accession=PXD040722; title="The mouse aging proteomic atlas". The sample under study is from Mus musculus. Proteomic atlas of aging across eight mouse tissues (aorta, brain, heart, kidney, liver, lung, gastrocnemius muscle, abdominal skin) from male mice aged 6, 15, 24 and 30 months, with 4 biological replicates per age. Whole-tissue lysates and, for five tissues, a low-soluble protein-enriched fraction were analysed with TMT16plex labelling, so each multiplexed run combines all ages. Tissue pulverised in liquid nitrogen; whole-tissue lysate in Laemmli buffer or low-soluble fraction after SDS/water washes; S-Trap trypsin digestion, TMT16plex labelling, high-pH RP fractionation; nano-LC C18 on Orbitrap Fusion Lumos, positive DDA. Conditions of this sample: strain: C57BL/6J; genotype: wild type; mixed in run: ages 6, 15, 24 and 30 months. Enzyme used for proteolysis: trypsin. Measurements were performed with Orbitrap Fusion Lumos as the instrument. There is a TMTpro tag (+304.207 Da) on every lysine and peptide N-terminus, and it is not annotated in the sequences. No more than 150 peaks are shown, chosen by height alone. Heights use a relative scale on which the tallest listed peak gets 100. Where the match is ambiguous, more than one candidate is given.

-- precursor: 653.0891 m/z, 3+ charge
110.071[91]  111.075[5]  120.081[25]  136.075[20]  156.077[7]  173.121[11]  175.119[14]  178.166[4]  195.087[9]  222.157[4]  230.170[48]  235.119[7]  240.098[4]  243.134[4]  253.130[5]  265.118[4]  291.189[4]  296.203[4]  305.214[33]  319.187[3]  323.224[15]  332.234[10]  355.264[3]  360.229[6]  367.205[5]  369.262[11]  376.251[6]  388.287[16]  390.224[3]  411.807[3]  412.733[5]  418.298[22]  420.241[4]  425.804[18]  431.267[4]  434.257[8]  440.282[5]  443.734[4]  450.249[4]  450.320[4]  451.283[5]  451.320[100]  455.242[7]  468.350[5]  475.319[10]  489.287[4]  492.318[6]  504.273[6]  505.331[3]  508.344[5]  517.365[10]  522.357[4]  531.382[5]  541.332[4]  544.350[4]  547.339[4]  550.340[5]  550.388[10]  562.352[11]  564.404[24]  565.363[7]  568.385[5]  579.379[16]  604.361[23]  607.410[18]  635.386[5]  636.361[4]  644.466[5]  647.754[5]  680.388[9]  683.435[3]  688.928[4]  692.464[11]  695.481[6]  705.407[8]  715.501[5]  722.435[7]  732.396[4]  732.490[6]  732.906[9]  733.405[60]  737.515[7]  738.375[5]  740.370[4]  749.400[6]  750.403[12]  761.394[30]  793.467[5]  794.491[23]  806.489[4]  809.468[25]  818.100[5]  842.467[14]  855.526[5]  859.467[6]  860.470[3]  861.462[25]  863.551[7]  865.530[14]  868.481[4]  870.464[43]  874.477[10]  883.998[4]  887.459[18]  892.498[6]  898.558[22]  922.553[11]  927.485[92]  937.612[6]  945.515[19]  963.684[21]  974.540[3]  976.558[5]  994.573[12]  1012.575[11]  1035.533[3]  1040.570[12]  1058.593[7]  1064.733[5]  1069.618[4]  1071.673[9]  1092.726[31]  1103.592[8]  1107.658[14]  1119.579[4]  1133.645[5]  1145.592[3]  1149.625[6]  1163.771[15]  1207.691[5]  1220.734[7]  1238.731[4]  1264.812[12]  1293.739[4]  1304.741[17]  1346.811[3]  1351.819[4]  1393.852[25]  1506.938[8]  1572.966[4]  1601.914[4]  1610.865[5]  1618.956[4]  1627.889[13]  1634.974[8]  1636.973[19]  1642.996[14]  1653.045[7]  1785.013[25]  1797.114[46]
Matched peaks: y_1 = 451.32 | y_2 = 564.40 | y_4 = 794.49 | y_5 = 865.53 | y_6 = 994.57 | y_7 = 1107.66 | y_8 = 1220.73 | b_1 = 737.52 | b_1++ = 369.26 | b_2++ = 425.80 | b_3 = 963.68 | b_4 = 1092.73 | b_5 = 1163.77 | b_6 = 1264.81 | b_7 = 1393.85 | b_8 = 1506.94 | y_6-H2O = 976.56 | a_4 = 1064.73 | whole tag = 305.21
ID: KLLEATELK (0.99)
PTMs: only the fixed ones; Formula: C71[13C]21H160N14[15N]6O24; Theoretical neutral mass: 1956.2441 Da; Precursor error: +0.7 ppm; Intensity explained: 22%; Bond coverage: 8 of 8; Protein: Spectrin alpha chain, non-erythrocytic 1 (Sptan1, P16546); Protein's organism: Mus musculus